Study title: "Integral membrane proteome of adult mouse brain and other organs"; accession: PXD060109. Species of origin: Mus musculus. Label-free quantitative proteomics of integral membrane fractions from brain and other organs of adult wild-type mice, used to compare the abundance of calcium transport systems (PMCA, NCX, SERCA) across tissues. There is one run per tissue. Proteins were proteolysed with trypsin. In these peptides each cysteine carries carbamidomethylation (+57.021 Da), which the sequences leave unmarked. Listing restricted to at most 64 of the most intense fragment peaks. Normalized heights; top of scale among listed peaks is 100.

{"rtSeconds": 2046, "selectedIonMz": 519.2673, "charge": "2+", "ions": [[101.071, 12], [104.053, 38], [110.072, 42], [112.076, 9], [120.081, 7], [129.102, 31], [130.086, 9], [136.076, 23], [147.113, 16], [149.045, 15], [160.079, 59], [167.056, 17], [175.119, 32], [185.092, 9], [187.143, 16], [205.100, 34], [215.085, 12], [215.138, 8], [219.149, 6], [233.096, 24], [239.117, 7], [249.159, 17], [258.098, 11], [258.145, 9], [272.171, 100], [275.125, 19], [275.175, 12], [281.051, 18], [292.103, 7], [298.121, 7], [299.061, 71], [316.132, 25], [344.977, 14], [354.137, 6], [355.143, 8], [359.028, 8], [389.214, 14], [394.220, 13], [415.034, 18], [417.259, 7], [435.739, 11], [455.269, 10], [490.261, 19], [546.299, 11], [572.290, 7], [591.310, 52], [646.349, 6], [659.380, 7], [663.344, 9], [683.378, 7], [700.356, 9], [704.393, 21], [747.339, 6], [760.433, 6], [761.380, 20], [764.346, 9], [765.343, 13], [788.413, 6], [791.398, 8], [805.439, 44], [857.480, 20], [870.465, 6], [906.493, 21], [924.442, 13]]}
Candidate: MTTLTTNQK
Assignment confidence: very strong
Modified residues: none | Formula: C42H76N12O16S | Precursor mass error: -2.2 ppm | Intensity explained: 36% | Bonds covered: 8 of 8 | Termini: one end was not made by the enzyme | Order taken from the database: none
Labelled peaks: 101.071 (immonium Q); 104.053 (immonium M); 129.102 (y1-H2O); 130.086 (y1-NH3); 147.113 (y1); 205.100 (a2); 215.085 (b2-H2O); 233.096 (b2); 258.145 (y2-NH3); 275.175 (y2); 316.132 (b3-H2O); 389.214 (y3); 394.220 (y7-H2O²⁺); 490.261 (y4); 591.310 (y5); 704.393 (y6); 788.413 (y7-NH3); 805.439 (y7); 906.493 (y8)